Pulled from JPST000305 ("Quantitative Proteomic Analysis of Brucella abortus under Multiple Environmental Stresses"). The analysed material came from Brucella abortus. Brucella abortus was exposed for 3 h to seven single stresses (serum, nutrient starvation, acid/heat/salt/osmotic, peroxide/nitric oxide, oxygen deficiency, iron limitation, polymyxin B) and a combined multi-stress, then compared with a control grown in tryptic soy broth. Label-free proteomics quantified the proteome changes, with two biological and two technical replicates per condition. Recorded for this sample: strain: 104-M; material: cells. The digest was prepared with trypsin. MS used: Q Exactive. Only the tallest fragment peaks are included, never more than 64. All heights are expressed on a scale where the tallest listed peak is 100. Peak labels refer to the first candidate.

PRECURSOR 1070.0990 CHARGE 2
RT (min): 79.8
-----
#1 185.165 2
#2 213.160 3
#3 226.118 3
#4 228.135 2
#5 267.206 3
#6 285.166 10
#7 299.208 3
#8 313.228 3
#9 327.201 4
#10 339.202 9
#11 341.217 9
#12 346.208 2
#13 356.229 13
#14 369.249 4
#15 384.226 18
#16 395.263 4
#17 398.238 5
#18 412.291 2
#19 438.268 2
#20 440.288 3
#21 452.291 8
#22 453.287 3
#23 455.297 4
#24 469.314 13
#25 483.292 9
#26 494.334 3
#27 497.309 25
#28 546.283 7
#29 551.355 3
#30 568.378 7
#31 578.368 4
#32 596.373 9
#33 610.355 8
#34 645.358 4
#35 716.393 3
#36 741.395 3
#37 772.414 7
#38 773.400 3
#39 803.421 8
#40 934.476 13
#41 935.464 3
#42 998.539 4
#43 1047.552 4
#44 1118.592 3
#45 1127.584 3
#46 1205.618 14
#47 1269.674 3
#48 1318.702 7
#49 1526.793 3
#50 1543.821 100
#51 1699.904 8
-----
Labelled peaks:
| m/z | ion |
|---|---|
| 346.208 | y3 |
| 546.283 | y5 |
| 645.358 | y6 |
| 716.393 | y7 |
| 803.421 | y8 |
| 934.476 | y9 |
| 1047.552 | y10 |
| 1118.592 | y11 |
| 1205.618 | y12 |
| 1318.702 | y13 |
| 1543.821 | y15 |
| 772.414 | y15^2+ |
| 1699.904 | y17 |
| 213.160 | b2 |
| 341.217 | b4 |
| 440.288 | b5 |
| 497.309 | b6 |
| 596.373 | b7 |
| 1526.793 | y15-NH3 |
| 578.368 | b7-H2O |
| 185.165 | a2 |
| 412.291 | a5 |
| 469.314 | a6 |
| 568.378 | a7 |
| 226.118 | int. PQ |
| 228.135 | int. VAG |
| 327.201 | int. VAGV |
| 339.202 | int. PQL |
| 438.268 | int. VPQL |
| 610.355 | int. PQLSAI |
Sequences that fit:
1. IVAGVGVPQLSAIMSAVEAAQK: 99%
Mods: none
Formula: C94H163N25O29S
Calculated monoisotopic mass: 2138.1769 Da
Precursor error: +3.0 ppm
Matched intensity: 73%
Cleavages seen: 15 of 21
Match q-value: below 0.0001
Observed mass: 2138.183 Da
Residues whose order the peaks leave open: I1-V2, A3-G4, P8-Q9, E18-A19, A20-K22